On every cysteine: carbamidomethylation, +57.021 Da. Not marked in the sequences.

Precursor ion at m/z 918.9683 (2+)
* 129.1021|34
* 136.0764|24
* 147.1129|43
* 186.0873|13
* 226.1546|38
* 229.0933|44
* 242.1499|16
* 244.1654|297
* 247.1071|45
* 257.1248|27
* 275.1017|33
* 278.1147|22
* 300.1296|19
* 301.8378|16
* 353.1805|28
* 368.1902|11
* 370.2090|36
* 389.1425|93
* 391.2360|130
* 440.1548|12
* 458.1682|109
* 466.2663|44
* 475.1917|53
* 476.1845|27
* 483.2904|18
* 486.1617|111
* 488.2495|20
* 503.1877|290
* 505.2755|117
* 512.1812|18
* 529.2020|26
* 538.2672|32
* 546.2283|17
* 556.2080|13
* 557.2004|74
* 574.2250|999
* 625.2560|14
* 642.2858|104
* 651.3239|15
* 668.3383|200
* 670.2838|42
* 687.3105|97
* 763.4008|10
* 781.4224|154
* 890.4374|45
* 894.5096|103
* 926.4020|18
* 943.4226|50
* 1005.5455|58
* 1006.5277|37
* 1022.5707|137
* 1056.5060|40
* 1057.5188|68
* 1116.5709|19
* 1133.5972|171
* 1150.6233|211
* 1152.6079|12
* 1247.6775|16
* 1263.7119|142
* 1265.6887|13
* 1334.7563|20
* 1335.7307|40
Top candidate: (pyro)-QYNNAIQQLLYNFPK
ID confidence: confident
Mods: cyclisation to pyroglutamate on the N-terminus
Bond coverage: 13 of 14
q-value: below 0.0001
Observed mass: 1835.922 Da
Fragment matches:
147.1129,y1
244.1654,y2
391.2360,y3
505.2755,y4
668.3383,y5
781.4224,y6
894.5096,y7
1022.5707,y8
1150.6233,y9
1263.7119,y10
1334.7563,y11
275.1017,b2
389.1425,b3
503.1877,b4
574.2250,b5
687.3105,b6
943.4226,b8
1056.5060,b9
129.1021,y1-H2O
226.1546,y2-H2O
488.2495,y4-NH3
1005.5455,y8-NH3
1133.5972,y9-NH3
486.1617,b4-NH3
556.2080,b5-H2O
557.2004,b5-NH3
670.2838,b6-NH3
926.4020,b8-NH3
247.1071,a2
475.1917,a4
546.2283,a5
186.0873,NA internal
229.0933,NN internal
242.1499,IQ internal
257.1248,QQ internal
278.1147,YN internal
300.1296,NNA internal
370.2090,IQQ internal
483.2904,IQQL internal
538.2672,LYNF internal
136.0764,imm(Y)

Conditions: The biological material was derived from Sordaria macrospora. Conditions of this sample: strain: R19027 (wild type); genotype: wild type; genome: PRJNA391581; material: mycelium; time: 7 days; medium: BMM liquid medium; method: trypsin digestion, pH 8. The sample was digested using trypsin.